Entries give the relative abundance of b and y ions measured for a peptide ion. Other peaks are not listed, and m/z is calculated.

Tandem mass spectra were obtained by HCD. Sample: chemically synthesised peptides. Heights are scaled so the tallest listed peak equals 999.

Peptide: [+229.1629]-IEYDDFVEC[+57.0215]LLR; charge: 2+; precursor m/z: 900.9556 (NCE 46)
175.119	719	y1
288.203	100	y2
343.254	340	b1
401.287	80	y3
472.297	410	b2
561.318	220	y4
635.360	90	b3
690.360	40	y5
750.387	230	b4
789.429	30	y6
865.414	999	b5
936.497	220	y7
1012.482	270	b6
1051.524	90	y8
1111.551	60	b7
1166.551	10	y9
1240.594	30	b8
1329.614	20	y10
1458.657	10	y11

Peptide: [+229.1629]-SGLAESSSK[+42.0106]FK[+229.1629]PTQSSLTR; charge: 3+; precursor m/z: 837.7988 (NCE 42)
175.119	729	y1
276.167	120	y2
317.202	390	b1
374.224	559	b2
389.251	80	y3
476.283	150	y4
487.308	679	b3
558.345	629	b4
563.315	170	y5
623.869	110	y9++
687.387	519	b5
691.373	120	y6
697.404	40	y10++
774.419	270	b6
782.456	50	y11++
792.421	110	y7
811.961	280	b11++
825.972	40	y12++
861.452	170	b7
889.474	999	y8
913.004	50	y14++
948.484	160	b8
1013.044	30	y16++
1118.589	150	b9
1169.139	60	b18++
1246.732	80	y9
1265.657	100	b10
1393.800	100	y10
1650.938	30	y12

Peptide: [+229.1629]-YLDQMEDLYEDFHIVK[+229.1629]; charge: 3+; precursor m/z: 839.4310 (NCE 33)
363.247	200	y4++
376.276	500	y1
393.234	90	b1
436.781	110	y5++
475.344	999	y2
494.295	30	y6++
506.318	40	b2
558.816	30	y7++
588.428	669	y3
621.345	240	b3
640.348	60	y8++
696.890	80	y9++
725.487	290	y4
749.403	210	b4
872.556	100	y5
880.444	180	b5
964.932	110	b13++
987.582	100	y6
1009.486	100	b6
1116.625	100	y7
1124.513	519	b7
1237.597	310	b8
1279.688	30	y8
1400.661	70	b9
1529.703	40	b10
1644.730	110	b11
1791.798	40	b12

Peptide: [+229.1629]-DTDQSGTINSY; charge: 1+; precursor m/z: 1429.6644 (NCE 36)
345.197	240	b1
446.245	100	b2
561.272	999	b3
689.330	290	b4
776.362	210	b5
833.384	270	b6
934.432	280	b7
1047.516	70	b8
1161.558	80	b9

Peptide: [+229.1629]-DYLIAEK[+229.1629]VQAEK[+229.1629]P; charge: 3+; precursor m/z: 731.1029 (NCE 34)
116.071	51	y1
345.197	999	b1
473.328	762	y2
508.260	440	b2
602.371	288	y3
621.345	762	b3
629.400	559	y7++
646.387	982	b7++
673.408	440	y4
693.922	237	y8++
695.921	711	b8++
729.440	694	y9++
734.429	576	b4
759.950	660	b9++
785.982	373	y10++
795.469	322	b10++
801.467	390	y5
805.466	288	b5
842.524	220	y11++
859.990	559	b11++
900.535	271	y6
924.056	406	y12++
934.508	237	b6

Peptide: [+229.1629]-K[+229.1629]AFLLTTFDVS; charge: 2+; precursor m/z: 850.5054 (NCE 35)
205.118	30	y2
516.354	450	b5++
566.878	400	b6++
587.428	50	b1
617.402	240	b7++
658.465	30	b2
690.936	30	b8++
748.450	999	b9++
797.984	30	b10++
805.534	70	b3
918.618	90	b4
1031.702	80	b5
1132.749	30	b6
1233.797	10	b7
1495.892	10	b9

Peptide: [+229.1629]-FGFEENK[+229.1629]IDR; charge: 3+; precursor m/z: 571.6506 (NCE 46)
175.119	999	y1
290.146	90	y2
377.239	170	b1
403.230	70	y3
434.260	390	b2
437.769	40	y5++
502.290	40	y6++
581.328	280	b3
655.861	20	b7++
668.857	20	y9++
710.371	230	b4
769.916	20	b9++
839.414	100	b5
953.457	70	b6
1003.573	20	y6
1132.616	20	y7
1336.706	20	y9

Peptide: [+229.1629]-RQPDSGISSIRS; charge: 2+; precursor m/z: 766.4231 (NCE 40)
262.151	80	y2
375.235	80	y3
386.271	569	b1
435.735	100	b6++
462.267	80	y4
492.277	90	b7++
514.330	80	b2
535.793	130	b8++
549.299	70	y5
579.309	240	b9++
635.851	110	b10++
713.902	310	b11++
719.405	330	y7
726.410	719	b4
806.437	999	y8
870.463	90	b6
921.464	60	y9
983.547	70	b7
1018.516	330	y10
1070.579	70	b8
1146.575	170	y11
1157.611	90	b9
1270.695	110	b10

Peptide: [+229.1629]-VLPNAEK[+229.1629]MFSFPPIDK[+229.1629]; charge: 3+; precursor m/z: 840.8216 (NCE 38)
329.239	919	b1
351.223	100	y4++
376.276	999	y1
399.750	310	y5++
442.323	729	b2
491.303	240	y2
539.375	10	b3
604.387	60	y3
605.882	240	b7++
653.418	60	b4
671.402	190	b8++
701.440	360	y4
724.456	60	b5
744.936	220	b9++
788.452	380	b10++
798.492	999	y5
834.483	80	y10++
853.498	130	b6
861.986	250	b11++
899.005	30	y11++
910.513	30	b12++
934.523	40	y12++
945.561	120	y6
991.545	20	y13++
1015.581	20	b14++
1032.593	100	y7
1040.071	240	y14++
1073.095	50	b15++
1096.613	90	y15++
1179.661	50	y8
1210.756	10	b7
1310.702	30	y9
1341.797	20	b8
1488.865	10	b9
1575.897	20	b10

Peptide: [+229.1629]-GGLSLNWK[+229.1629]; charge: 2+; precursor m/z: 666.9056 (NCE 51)
287.192	390	b1
344.213	999	b2
376.276	340	y1
457.297	829	b3
544.329	949	b4
562.355	150	y2
657.413	100	b5
676.398	50	y3
771.456	140	b6